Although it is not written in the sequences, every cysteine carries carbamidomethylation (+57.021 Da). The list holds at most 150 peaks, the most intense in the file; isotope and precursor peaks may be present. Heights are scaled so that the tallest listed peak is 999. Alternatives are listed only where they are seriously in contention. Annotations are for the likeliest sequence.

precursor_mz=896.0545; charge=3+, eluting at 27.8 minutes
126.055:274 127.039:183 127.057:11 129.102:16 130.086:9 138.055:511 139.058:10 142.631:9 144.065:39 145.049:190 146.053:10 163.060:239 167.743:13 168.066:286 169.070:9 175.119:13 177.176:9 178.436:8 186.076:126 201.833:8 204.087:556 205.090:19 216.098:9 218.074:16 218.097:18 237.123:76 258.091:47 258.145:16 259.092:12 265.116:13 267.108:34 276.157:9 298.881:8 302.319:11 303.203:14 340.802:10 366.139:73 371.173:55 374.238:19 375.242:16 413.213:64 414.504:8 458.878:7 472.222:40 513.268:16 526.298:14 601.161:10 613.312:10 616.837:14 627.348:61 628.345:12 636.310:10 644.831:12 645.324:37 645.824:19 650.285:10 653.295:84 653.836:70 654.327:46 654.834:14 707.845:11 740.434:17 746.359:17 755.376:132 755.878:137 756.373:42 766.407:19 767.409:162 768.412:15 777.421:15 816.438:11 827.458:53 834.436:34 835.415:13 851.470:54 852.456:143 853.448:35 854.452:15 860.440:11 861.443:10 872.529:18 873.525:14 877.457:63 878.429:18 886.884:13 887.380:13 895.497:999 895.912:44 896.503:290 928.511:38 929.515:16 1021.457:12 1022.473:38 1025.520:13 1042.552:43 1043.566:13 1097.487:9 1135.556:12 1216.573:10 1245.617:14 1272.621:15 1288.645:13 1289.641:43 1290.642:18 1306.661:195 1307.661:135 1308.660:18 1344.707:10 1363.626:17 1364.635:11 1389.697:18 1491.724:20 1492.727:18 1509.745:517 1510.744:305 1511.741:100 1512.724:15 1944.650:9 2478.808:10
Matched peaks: 276.157 y2; 413.213 y3; 526.298 y4; 627.348 y5; 740.434 y6; 827.458 y7; 928.511 y8; 1042.552 y9; 265.116 b2; 129.102 y1-H2O; 130.086 y1-NH3; 258.145 y2-H2O; 1025.520 y9-NH3; 513.268 y9-NH3²⁺; 237.123 a2; 138.055 HexNAc fragment oxonium; 144.065 HexNAc fragment oxonium; 168.066 HexNAc-2H2O oxonium; 186.076 HexNAc-H2O oxonium; 204.087 HexNAc oxonium; 366.139 HexHexNAc oxonium; 653.836 Y0²⁺; 755.376 Y1²⁺; 1306.661 Y0; 1509.745 Y1; 216.098 internal-NT; 267.108 internal-HE; 139.058 HexNAc fragment oxonium M+1; 169.070 HexNAc-2H2O oxonium M+1; 205.090 HexNAc oxonium M+1; 755.878 Y1²⁺ M+1; 756.373 Y1²⁺ M+2; 929.515 y8 M+1; 1307.661 Y0 M+1; 1308.660 Y0 M+2; 1510.744 Y1 M+1; 1511.741 Y1 M+2
Rank 1: TYN[+1378.4757]TSITIHEK as its M+1 isotope
Est. probability: 90%
Alternative assignments: none found
PTMs: an N-glycan of composition HexNAc2Hex6 on N3 | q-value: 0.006 | Source protein: Mucin-2 (Fcgbpl1, E9PVG8) | Location: 1318-1328 | Organism: Mus musculus | Residues whose order the peaks leave open: T1-Y2, E10-K11

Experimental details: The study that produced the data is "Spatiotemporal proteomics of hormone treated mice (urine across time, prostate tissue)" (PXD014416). The sample is from Mus musculus. The sample: material: prostate; treatment: untreated; time: 8 weeks. Enzyme used for proteolysis: trypsin. The mass spectrometer used was Q Exactive, with HCD as the fragmentation method.